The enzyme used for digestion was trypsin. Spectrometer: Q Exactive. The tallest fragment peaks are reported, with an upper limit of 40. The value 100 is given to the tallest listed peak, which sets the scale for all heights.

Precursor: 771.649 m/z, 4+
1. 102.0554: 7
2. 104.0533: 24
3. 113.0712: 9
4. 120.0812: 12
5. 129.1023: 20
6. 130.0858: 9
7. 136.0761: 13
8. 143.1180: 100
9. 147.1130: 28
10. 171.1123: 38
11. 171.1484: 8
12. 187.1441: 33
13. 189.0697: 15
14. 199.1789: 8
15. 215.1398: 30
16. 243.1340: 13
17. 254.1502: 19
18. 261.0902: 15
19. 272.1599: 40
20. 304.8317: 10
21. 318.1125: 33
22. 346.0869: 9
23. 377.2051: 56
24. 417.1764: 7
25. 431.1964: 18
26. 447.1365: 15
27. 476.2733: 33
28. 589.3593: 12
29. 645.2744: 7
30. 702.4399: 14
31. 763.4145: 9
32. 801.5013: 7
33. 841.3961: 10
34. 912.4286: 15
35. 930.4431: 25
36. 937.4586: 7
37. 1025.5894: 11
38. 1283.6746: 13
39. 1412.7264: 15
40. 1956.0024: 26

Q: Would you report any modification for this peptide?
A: The answer is no.

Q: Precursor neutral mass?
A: M = (m/z − 1.00728) × 4 = 3082.567 Da.

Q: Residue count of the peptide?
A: 28 residues long.

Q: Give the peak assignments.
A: 102.06 E immonium | 104.05 M immonium | 129.10 y1-H2O | 130.09 y1-NH3 | 143.12 a2 | 147.11 y1 | 171.11 b2 | 187.14 int(IT-CO) | 189.07 int(GM) | 215.14 int(IT) | 243.13 int(EI) | 254.15 b3-H2O | 261.09 int(ME) | 272.16 b3 | 318.11 int(GME) | 346.09 int(DDD) | 377.21 y3 | 431.20 int(GMEI) | 447.14 int(TDDD) | 476.27 y4 | 589.36 y5 | 702.44 y6 | 763.41 y13 2+ | 801.50 y7 | 912.43 b9-H2O | 930.44 b9 | 1025.59 y9 | 1283.67 y11 | 1412.73 y12 | 1956.00 y17

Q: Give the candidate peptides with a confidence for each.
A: GITLTDDDVVVGMEILEEESHVLIVTEK (very strong, 99%)

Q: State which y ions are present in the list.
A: y1, y3, y4, y5, y6, y7, y9, y11, y12, y13 and y17.

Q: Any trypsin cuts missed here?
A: No missed sites.